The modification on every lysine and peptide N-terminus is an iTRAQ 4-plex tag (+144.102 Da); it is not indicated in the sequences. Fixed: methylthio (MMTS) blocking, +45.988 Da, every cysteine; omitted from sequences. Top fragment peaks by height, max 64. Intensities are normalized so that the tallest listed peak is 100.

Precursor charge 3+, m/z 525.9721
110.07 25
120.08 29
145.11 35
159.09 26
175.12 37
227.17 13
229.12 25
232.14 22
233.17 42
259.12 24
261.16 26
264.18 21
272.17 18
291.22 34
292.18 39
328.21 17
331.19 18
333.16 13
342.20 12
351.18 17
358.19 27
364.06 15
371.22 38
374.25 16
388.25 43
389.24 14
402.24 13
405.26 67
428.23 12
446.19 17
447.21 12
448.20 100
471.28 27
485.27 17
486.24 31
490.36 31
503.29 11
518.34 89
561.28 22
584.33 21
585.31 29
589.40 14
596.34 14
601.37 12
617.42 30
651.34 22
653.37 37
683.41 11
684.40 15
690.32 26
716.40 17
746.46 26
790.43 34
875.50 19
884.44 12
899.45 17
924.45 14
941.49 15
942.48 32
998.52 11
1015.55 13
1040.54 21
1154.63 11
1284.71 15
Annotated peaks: y1 +R 175.12, y3 +GR 388.25, y11 1284.71, b1 +F 292.18, b2 +L 405.26, b3 +L 518.34, b4 +V 617.42, b5 +E 746.46, b6 +E 875.50, y3-NH3 371.22, y4-H2O 485.27, y4-NH3 486.24, y5-H2O 584.33, y5-NH3 585.31, y6-H2O++ 342.20, y8-H2O 941.49, y8-NH3 942.48, y9-H2O 1040.54, y10-NH3 1154.63, a1 264.18, a3 490.36, internal LL 227.17, internal VE 229.12, internal VDGR 428.23, immonium F 120.08, cleaved tag 145.11
Candidate: FLLVEEVVDGRR 0.99
Precursor error: +2.7 ppm
Intensity explained: 48%
Bonds covered: 8 of 11
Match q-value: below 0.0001
Protein match: Phosphatase NudJ (nudJ, B7J5G2)
Order not shown by the fragments: V7-D9, G10-R11

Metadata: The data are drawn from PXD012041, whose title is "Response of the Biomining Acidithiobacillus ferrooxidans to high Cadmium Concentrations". Organism of origin: Acidithiobacillus ferrooxidans ATCC 53993. Conditions of this sample: strain: ATCC 53993; material: cells; itraq mix: control (114), adapted to 100 mM CdSO4 (115), 60 min shock in 75 mM CdSO4 (116). The proteins underwent trypsin digestion. Recorded on TripleTOF 5600.